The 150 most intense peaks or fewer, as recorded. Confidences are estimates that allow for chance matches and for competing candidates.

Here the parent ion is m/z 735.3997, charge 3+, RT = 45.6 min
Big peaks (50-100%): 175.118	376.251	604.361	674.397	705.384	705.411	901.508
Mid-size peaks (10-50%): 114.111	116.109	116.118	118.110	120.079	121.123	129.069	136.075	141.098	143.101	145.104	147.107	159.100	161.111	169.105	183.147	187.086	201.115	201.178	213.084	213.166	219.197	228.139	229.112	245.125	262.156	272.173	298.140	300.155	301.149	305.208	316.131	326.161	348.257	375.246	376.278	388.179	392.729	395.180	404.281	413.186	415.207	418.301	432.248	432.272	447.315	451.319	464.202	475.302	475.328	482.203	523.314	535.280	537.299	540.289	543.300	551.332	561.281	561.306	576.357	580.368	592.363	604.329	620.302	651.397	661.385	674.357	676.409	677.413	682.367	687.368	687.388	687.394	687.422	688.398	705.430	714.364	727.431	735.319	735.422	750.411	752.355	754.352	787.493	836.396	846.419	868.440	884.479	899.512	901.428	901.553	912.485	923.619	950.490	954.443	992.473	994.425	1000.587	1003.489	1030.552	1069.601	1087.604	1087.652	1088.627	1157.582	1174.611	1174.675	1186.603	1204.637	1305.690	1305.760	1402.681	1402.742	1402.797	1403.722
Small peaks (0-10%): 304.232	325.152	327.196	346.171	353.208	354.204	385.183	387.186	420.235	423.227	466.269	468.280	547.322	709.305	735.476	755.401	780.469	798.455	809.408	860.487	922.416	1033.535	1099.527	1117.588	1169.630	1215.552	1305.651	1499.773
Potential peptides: {"(itraq8)-AVETPPMSSVNLLEGLSR": 0.99}
Mods: an iTRAQ 8-plex tag on the N-terminus
Precursor mass error: -2.4 ppm
Share of listed intensity explained: 38%
Bond coverage: 15 of 17
Precursor neutral mass: 2203.177 Da
Residues the ladder does not order: N11-L12, G15-L16
Fragment ions: 901.51 y8+ | 604.36 b3+ | 705.41 b4+ | 376.25 b1+ | 175.12 y1+ | 674.40 y6+ | 118.11 tag reporter | 116.11 tag reporter | 432.25 y4+ | 561.31 y5+ | 475.33 b2+ | 114.11 tag reporter | 750.41 y14++ | 116.12 tag reporter | 413.19 int(PPMS) | 1402.74 y13+ | 1000.59 y9+ | 1186.60 b9-H2O+ | 677.41 a4+ | 1204.64 b9+ | 1305.69 y12+ | 301.15 int(SVN) | 576.36 a3+ | 884.48 y8-NH3+ | 1087.60 y10+ | 245.13 y2-NH3+ | 262.16 y2+ | 300.16 int(LEG) | 447.32 a2+ | 543.30 y5-H2O+ | 687.39 b4-H2O+ | 1030.55 b7+ | 348.26 a1+ | 1069.60 y10-H2O+ | 899.51 b6+ | 387.19 int(EGLS) | 1117.59 b8+ | 1499.77 y14+

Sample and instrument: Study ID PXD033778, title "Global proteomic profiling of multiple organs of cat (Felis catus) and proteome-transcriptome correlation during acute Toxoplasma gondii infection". The sample derives from Felis catus. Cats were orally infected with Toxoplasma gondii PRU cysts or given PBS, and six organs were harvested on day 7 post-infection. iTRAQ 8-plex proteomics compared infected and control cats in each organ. The sample: time: 7 days post-infection. The proteins were cleaved with trypsin. Which instrument? TripleTOF 5600.